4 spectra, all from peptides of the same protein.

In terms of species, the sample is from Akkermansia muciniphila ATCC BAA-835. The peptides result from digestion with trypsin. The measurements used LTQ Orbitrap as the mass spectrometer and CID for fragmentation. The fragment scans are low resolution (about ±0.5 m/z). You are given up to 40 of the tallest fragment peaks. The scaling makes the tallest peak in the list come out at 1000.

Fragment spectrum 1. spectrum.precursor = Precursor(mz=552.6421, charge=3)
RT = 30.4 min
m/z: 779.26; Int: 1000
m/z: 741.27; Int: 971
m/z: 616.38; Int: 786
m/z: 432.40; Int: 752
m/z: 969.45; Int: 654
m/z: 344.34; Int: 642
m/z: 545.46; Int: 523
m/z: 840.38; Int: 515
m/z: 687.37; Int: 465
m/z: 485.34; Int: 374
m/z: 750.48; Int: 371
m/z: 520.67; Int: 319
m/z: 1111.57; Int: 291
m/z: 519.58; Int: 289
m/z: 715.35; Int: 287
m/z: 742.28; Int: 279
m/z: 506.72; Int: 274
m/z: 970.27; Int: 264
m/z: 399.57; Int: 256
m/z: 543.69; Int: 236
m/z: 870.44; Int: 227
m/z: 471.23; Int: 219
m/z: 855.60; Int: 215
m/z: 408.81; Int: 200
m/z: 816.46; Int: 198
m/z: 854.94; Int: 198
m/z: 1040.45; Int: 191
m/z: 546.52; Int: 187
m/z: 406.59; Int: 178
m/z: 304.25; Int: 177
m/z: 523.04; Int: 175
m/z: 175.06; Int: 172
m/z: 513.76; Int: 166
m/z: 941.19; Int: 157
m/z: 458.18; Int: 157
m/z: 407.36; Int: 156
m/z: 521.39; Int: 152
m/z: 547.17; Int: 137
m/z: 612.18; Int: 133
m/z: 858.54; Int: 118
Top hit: VGALRDEVEAAIKER (confidence 99%)
Assignments: y1 175.06 | y2 304.25 | y3 432.40 | y4 545.46 | y5 616.38 | y6 687.37 | y6^2 344.34 | y7 816.46 | y7^2 408.81 | y8^2 458.18 | y9^2 523.04 | y12^2 715.35 | y13^2 750.48 | y14^2 779.26 | y14^3 519.58 | b8 840.38 | b9 969.45 | b9^2 485.34 | b10 1040.45 | b10^2 520.67 | b11 1111.57 | y9-H2O^2 or y14-H2O^3 513.76 | b14^2 or b7 741.27 | y4+i 546.52 | b9+i 970.27

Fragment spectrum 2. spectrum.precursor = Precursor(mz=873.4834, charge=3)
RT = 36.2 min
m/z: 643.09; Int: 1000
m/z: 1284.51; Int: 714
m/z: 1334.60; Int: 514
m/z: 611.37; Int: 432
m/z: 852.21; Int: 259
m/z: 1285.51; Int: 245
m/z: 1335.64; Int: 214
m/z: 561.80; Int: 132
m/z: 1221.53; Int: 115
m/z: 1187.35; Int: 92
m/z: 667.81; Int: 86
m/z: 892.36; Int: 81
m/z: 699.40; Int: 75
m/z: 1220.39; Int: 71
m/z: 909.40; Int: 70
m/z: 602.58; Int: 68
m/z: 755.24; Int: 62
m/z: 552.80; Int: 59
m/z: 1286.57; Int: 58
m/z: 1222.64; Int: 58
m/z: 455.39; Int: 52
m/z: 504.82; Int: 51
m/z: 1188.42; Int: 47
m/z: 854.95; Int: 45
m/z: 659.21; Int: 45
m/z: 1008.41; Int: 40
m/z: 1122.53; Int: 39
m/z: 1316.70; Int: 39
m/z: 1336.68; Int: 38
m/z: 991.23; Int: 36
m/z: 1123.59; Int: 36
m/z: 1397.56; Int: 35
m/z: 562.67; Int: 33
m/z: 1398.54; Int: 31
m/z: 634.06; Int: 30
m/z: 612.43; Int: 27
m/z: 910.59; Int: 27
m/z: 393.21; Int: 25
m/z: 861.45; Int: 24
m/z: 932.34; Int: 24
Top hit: QLRPLTAEVNVLPPVVHGSAM(ox)FAR (confidence 99%)
Assignments: y3 393.21 | y7 755.24 | y8 892.36 | y9 991.23 | y12 1284.51 | y12^2 643.09 | y13 1397.56 | y13^2 699.40 | b8 909.40 | b8^2 455.39 | b9 1008.41 | b9^2 504.82 | b10 1122.53 | b10^2 561.80 | b11 1221.53 | b12 1334.60 | b12^2 667.81 | b17^2 932.34 | b12-H2O 1316.70 | y5 or b11^2 611.37 | y11 or b22^2 1187.35 | b8+i 910.59 | y12+i 1285.51 | b12+i 1335.64 | y13+i 1398.54

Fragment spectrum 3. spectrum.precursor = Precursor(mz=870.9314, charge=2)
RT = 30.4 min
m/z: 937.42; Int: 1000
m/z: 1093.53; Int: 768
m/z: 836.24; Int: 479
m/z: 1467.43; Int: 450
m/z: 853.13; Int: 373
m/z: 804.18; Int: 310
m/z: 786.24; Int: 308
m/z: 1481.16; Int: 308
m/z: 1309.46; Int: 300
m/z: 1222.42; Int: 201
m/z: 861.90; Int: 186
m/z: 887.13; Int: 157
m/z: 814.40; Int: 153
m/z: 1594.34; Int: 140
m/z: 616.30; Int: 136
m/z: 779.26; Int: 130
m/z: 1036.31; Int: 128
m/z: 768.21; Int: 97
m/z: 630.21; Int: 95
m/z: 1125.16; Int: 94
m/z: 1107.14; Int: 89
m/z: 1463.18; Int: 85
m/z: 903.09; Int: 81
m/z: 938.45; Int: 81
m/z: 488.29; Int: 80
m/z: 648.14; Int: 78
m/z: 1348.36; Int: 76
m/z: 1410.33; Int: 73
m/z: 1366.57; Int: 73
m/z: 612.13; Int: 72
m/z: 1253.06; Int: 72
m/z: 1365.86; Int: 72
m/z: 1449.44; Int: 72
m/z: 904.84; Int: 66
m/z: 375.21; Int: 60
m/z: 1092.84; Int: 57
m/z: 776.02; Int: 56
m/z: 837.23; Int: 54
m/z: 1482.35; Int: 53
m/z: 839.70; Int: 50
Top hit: LC(cam)GTSEGVTGYQLDLK (confidence 99%)
Assignments: y3 375.21 | y4 488.29 | y5 616.30 | y6 779.26 | y7 836.24 | y8 937.42 | y9 1036.31 | y10 1093.53 | y11 1222.42 | y11^2 612.13 | y12 1309.46 | y13 1410.33 | y14 1467.43 | y15^2 814.40 | b6 648.14 | b8 804.18 | b11 1125.16 | b13 1366.57 | b15 1594.34 | y14-H2O 1449.44 | b6-H2O 630.21 | b8-H2O 786.24 | b9-H2O 887.13 | b11-H2O 1107.14 | b13-H2O 1348.36 | a8 776.02 | prec-H2O^2 861.90 | y7+i 837.23 | y8+i 938.45

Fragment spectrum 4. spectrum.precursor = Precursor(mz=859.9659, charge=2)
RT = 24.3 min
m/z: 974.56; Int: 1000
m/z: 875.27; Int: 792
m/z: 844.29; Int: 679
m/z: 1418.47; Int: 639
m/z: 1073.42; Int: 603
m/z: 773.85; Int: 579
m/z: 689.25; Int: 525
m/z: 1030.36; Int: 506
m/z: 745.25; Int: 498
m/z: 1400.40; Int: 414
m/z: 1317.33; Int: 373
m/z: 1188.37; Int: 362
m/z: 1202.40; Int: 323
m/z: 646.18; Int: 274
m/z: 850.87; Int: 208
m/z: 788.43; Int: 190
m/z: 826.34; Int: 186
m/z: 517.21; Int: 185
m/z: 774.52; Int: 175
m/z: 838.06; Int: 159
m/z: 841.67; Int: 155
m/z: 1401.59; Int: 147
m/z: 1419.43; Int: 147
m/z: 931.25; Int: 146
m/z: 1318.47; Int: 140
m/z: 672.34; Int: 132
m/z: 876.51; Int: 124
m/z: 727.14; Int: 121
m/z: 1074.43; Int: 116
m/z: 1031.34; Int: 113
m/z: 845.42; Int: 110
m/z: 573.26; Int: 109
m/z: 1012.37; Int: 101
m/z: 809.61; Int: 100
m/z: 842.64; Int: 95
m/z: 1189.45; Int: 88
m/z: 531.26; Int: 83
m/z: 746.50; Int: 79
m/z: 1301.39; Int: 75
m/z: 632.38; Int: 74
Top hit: TAKTEDVVSVGDVVTAK (confidence 99%)
Assignments: y5 517.21 | y6 632.38 | y7 689.25 | y8 788.43 | y9 875.27 | y10 974.56 | y11 1073.42 | y12 1188.37 | y13 1317.33 | y14 1418.47 | y15^2 773.85 | y16^2 809.61 | b5 531.26 | b6 646.18 | b7 745.25 | b8 844.29 | b9 931.25 | b10 1030.36 | b12 1202.40 | b13 1301.39 | b7-H2O 727.14 | b8-H2O 826.34 | b10-H2O 1012.37 | prec-H2O^2 850.87 | b8+i 845.42 | b10+i 1031.34 | y11+i 1074.43 | y12+i 1189.45 | y13+i 1318.47 | y14+i 1419.43

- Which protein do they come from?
  Polyribonucleotide nucleotidyltransferase (pnp, B2UNA9).

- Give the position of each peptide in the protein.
  VGALRDEVEAAIKER (269-283), QLRPLTAEVNVLPPVVHGSAMFAR (322-345), LCGTSEGVTGYQLDLK (502-517), TAKTEDVVSVGDVVTAK (665-681).

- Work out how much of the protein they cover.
  Coverage 10% (72/714 residues).